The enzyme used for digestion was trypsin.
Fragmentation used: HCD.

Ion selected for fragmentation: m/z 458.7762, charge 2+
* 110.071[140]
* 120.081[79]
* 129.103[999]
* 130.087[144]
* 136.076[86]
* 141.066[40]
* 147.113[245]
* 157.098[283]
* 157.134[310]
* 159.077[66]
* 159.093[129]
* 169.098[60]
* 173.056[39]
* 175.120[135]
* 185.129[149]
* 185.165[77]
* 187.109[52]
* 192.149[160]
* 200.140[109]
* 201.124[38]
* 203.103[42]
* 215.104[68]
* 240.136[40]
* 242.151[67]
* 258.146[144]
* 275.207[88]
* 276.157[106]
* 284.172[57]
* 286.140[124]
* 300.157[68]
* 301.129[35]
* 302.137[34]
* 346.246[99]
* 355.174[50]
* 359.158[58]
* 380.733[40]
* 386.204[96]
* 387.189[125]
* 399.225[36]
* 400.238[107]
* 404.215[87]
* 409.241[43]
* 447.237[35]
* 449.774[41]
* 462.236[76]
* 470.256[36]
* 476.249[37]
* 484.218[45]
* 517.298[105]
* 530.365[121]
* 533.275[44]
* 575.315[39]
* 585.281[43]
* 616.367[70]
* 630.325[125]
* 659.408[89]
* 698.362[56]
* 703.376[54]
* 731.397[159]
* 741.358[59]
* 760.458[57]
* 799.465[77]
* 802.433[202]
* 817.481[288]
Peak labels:
ion	m/z
y1	147.113
y2	275.207
y3	346.246
y5	530.365
y6	659.408
y7	760.458
y7 2+	380.733
y8	817.481
y8 2+	409.241
b2	157.098
b3	258.146
b4	387.189
y1-NH3	130.087
y8-H2O	799.465
y8-H2O 2+	400.238
b3-H2O	240.136
a2	129.103
prec-H2O 2+	449.774
internal GT-H2O	141.066
internal AI-CO	157.134
internal GT	159.077
internal AI	185.129
internal AK	200.140
internal TEA	302.137
internal GTEA	359.158
Candidate: VGTEAIAKK (secure, 99%)
Modified residues: none
Precursor error: -1.2 ppm
Matched intensity: 56%
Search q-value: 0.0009
Observed mass: 915.538 Da
Specificity: one end was not made by the enzyme
Residues whose order the peaks leave open: A5-I6